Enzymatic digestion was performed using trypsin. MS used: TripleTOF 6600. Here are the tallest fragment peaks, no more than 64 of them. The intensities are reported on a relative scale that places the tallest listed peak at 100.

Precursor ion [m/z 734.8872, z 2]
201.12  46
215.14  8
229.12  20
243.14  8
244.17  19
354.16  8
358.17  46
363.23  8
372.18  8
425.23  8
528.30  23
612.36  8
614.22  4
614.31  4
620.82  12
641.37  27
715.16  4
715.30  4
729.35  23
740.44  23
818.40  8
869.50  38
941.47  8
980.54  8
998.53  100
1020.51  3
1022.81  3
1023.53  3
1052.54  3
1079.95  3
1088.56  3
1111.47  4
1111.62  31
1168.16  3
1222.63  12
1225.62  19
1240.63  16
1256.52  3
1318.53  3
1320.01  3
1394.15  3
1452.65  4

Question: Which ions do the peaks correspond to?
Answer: 244.17 -> y2+ +PK | 528.30 -> y4+ +FH | 641.37 -> y5+ +L | 740.44 -> y6+ +V | 869.50 -> y7+ +E | 998.53 -> y8+ +E | 1111.62 -> y9+ +I | 1240.63 -> y10+ +E | 620.82 -> y10++ | 229.12 -> b2+ +DL | 358.17 -> b3+ +E | 729.35 -> b6+ +IEE | 941.47 -> b8+ +VL | 1088.56 -> b9+ +F | 1225.62 -> b10+ +H | 980.54 -> y8-H2O+ | 1222.63 -> y10-H2O+ | 201.12 -> a2+ | 372.18 -> int EIE

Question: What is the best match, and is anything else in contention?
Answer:
1. DLEIEEVLFHPK (99%)

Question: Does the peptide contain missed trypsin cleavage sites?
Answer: It has none.